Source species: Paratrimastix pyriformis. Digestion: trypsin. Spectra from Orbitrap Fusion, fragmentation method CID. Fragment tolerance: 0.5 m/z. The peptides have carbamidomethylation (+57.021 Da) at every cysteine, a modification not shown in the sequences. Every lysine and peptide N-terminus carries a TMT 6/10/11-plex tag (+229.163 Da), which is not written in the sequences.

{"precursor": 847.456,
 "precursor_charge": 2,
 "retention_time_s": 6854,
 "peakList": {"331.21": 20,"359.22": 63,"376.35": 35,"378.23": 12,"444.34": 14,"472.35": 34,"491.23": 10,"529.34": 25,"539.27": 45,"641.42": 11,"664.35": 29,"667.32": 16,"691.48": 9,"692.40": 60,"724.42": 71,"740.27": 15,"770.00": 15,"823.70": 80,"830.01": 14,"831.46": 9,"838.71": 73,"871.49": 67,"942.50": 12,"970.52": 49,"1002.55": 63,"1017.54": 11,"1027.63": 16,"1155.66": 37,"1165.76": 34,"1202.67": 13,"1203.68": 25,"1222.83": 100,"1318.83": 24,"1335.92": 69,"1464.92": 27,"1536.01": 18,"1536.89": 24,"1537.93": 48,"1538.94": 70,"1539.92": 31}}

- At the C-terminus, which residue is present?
  K = lysine.

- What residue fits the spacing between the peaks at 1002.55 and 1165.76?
  The difference is 163.21, which corresponds to tyrosine (Y), residue mass 163.06.

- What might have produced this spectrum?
  EIGYMFGQYK
Assignment confidence: near certain

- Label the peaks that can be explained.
  376.35 is y(1)+; 539.27 is y(2)+; 667.32 is y(3)+; 724.42 is y(4)+; 871.49 is y(5)+; 1002.55 is y(6)+; 1165.76 is y(7)+; 1222.83 is y(8)+; 1335.92 is y(9)+; 359.22 is b(1)+; 472.35 is b(2)+; 529.34 is b(3)+; 692.40 is b(4)+; 970.52 is b(6)+; 1027.63 is b(7)+; 1155.66 is b(8)+; 331.21 is a(1)+; 444.34 is a(2)+; 664.35 is a(4)+; 942.50 is a(6)+; 1318.83 is b(9)+ or y(9)-NH3+; 838.71 is p-H2O++